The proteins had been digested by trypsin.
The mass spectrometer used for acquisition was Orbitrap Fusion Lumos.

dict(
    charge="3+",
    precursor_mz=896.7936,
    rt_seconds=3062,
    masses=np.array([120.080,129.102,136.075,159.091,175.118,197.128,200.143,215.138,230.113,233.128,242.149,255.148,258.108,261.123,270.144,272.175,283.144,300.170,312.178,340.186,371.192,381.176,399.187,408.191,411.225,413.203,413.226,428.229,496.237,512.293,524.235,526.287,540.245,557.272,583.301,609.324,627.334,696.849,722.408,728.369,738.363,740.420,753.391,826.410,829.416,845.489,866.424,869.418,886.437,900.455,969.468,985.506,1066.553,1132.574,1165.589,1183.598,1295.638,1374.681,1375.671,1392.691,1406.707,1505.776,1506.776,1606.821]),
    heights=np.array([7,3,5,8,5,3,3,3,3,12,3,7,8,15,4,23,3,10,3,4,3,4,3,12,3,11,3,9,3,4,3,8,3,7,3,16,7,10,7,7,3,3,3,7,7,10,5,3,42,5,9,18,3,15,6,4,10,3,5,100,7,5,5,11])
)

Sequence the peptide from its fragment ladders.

For the precursor at m/z 896.7936 in charge state 3+, the neutral mass is 2687.359 Da.

From the C-terminus, the y series, with water plus one proton (19.018) as its origin:
y1 175.118: +156.100 = R
y2 312.178: +137.060 = H
y3 413.226: +101.048 = T
y4 512.293: +99.067 = V
y6 728.369: +216.076 = a gap that could be D + T, or E + S
y7 829.416: +101.047 = T
y8 886.437: +57.021 = G
y9 985.506: +99.069 = V
y10 1132.574: +147.068 = F
y11 1295.638: +163.064 = Y
y12 1392.691: +97.053 = P
y13 1505.776: +113.085 = L/I
y14 1606.821: +101.045 = T
Intact peptide (MH+) less the final y ion: 1081.55 = a gap, left open

Reading the b ions from the N-terminus, with a proton (1.007) as the start:
b2 300.170: +299.163 = a gap that could be L/I + W
b3 428.229: +128.059 = Q
b4 557.272: +129.043 = E
b? 826.410: +269.138 = a gap, left open
b? 969.468: +143.058 = E(+14.02)
b? 1183.598: +214.130 = a gap that could be L/I + T

Given the precursor mass, the b ion at 969.468 and the y ion at 1606.821 break bonds that are 113.08 apart: L/I

Sequence with mass gaps: {299.163}QE{269.138}E[+14.0157]LTLPYFVGT{216.076}VTHR. L is written for L/I.

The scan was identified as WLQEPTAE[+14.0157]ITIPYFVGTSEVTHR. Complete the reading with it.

Gap 299.163 -> WL (299.163)
Gap 269.138 -> PTA (269.138)
Gap 216.076 -> SE (216.075)
The whole peptide comes to 2687.360 Da, against 2687.359 measured.

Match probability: 0.90
Identified fragments: {"120.080": "imm(F)", "136.075": "imm(Y)", "159.091": "imm(W)", "175.118": "y1", "197.128": "internal-IT-H2O", "215.138": "internal-IT", "230.113": "internal-QE-CO", "233.128": "internal-PY-CO", "242.149": "internal-LQ", "258.108": "internal-QE", "261.123": "internal-PY", "270.144": "internal-PTA", "272.175": "a2", "300.170": "b2", "312.178": "y2", "371.192": "internal-LQE", "399.187": "internal-EPTA", "408.191": "internal-PYF", "413.203": "internal-PTAE[+14.0157]", "413.226": "y3", "428.229": "b3", "512.293": "y4", "526.287": "internal-PTAE[+14.0157]I", "540.245": "b4-NH3", "557.272": "b4", "627.334": "internal-PTAE[+14.0157]IT", "696.849": "y12²⁺", "728.369": "y6", "753.391": "y13²⁺", "826.410": "b7", "829.416": "y7", "869.418": "y8-NH3", "886.437": "y8", "969.468": "b8", "985.506": "y9", "1066.553": "y19²⁺", "1132.574": "y10", "1165.589": "b10-H2O", "1183.598": "b10", "1295.638": "y11", "1374.681": "y12-H2O", "1375.671": "y12-NH3", "1392.691": "y12", "1505.776": "y13", "1506.776": "y13 M+1", "1606.821": "y14"}